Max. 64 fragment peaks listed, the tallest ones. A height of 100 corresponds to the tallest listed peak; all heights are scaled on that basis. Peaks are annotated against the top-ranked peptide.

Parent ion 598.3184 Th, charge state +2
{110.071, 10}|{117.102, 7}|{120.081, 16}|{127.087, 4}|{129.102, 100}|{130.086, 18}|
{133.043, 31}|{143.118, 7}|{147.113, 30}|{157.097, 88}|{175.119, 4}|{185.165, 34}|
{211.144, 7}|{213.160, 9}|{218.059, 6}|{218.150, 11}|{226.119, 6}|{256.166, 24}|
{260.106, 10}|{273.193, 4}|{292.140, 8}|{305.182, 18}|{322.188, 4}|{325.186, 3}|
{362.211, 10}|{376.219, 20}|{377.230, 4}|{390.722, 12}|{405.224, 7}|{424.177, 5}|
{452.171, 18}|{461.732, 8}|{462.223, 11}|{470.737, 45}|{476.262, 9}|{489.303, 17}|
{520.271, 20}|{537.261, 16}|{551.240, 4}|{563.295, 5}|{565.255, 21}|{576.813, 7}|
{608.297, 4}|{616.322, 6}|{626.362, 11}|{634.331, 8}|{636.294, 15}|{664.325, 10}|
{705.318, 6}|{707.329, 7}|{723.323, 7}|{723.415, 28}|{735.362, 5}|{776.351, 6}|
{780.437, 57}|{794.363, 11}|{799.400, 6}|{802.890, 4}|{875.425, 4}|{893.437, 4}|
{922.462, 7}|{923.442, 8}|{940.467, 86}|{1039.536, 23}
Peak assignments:
110.071 imm. H
129.102 a1
130.086 y1-NH3
133.043 imm. C(cam)
147.113 y1
157.097 b1
218.059 internal C[+57.0215]G
218.150 y2
256.166 b2
260.106 internal VC[+57.0215]
292.140 internal GPH
305.182 y3
322.188 internal HIA
362.211 y7 2+
376.219 y4
390.722 y8 2+
405.224 internal GPHI
452.171 internal C[+57.0215]GPH
461.732 y9-H2O 2+
462.223 y9-NH3 2+
470.737 y9 2+
489.303 y5
520.271 y10 2+
626.362 y6
707.329 b6
723.415 y7
780.437 y8
922.462 y9-H2O
923.442 y9-NH3
940.467 y9
1039.536 y10
Peptide matches:
1. [+43.0058]-LVC[+57.0215]GPHIASAK | confident, 99%
Mods: carbamylation on the N-terminus and carbamidomethylation on C3 | Molecular formula: C51H86N16O15S | Theoretical neutral mass: 1194.6179 Da | Explained intensity: 74% | From protein: Titin (TTN, Q8WZ42) | Organism: Homo sapiens | Neutral mass: 1194.622 Da | Residues the ladder does not order: none

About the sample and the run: The biological material was derived from Homo sapiens. The sample: clinical group: histologically normal; time: adult; material: heart; extract: basic reversed-phase peptide fractionation; method: basic reversed-phase fractionation, LTQ Orbitrap Velos; fraction: 10. Enzymatic digestion was performed using trypsin. Frag. method: HCD.